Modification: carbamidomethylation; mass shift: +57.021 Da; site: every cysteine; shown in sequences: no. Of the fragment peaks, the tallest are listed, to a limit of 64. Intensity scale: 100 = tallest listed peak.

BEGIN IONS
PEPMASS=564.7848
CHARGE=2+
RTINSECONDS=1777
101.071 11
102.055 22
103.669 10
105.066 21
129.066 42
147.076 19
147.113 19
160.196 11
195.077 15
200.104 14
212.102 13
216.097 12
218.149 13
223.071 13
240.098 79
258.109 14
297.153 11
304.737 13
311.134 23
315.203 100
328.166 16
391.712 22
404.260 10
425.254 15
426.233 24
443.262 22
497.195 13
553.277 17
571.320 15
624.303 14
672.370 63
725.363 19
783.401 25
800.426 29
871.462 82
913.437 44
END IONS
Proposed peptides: {"EQAQTQQPAK": "very strong"}
Molecular formula: C46H77N15O18
Monoisotopic mass: 1127.5571 Da
Error: -1.8 ppm
Matched intensity: 67%
Protein match: MICOS complex subunit MIC10 (MIC10, Q96VH5)
Position in protein: 3-12
Peak assignments:
147.11 y1+
218.15 y2+
315.20 y3+
443.26 y4+
571.32 y5+
672.37 y6+
800.43 y7+
871.46 y8+
258.11 b2+
425.25 y4-H2O+
426.23 y4-NH3+
783.40 y7-NH3+
391.71 y7-H2O++
240.10 b2-H2O+
311.13 b3-H2O+
102.06 a1+
200.10 int(QA)
297.15 int(QPA)
101.07 imm. Q

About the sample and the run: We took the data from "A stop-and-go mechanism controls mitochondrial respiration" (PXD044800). Origin (species): Saccharomyces cerevisiae. Conditions of this sample: material: mitochondria. The proteins had been digested by trypsin. Note that the instrument was Orbitrap Exploris 480.